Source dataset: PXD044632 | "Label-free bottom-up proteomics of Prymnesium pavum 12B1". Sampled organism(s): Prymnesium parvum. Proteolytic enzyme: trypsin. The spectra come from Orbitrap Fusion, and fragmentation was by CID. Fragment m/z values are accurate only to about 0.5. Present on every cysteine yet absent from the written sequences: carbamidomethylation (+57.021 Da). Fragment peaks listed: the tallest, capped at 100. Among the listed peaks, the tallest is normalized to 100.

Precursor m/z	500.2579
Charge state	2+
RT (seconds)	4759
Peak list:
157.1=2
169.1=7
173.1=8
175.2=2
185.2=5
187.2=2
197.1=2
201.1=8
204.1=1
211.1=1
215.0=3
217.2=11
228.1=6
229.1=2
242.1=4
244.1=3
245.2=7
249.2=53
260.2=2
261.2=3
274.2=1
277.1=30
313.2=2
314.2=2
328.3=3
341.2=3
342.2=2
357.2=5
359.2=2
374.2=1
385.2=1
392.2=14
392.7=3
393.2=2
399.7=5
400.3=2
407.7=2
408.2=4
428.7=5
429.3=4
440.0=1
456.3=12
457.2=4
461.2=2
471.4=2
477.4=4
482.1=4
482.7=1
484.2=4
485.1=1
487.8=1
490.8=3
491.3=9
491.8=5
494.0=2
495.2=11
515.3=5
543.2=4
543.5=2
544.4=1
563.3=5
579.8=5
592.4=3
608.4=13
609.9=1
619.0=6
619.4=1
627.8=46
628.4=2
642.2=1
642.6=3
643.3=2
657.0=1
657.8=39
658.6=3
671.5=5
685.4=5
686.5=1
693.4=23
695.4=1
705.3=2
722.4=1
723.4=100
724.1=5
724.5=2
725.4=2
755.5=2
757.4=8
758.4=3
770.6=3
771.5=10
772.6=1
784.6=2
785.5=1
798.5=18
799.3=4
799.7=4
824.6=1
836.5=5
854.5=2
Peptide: YLDLSFNK
Estimated probability: 99%
Modifications: none | Explained intensity: 38% | Bond coverage: 6 of 7 | Observed mass: 998.501 Da
Fragment assignments:
y6 723.4
a2 249.2
b2 277.1
b3 392.2
y5 608.4
y4 495.2
parent-H2O++ 491.3
y7 836.5
y3 408.2
b5 592.4
y2 261.2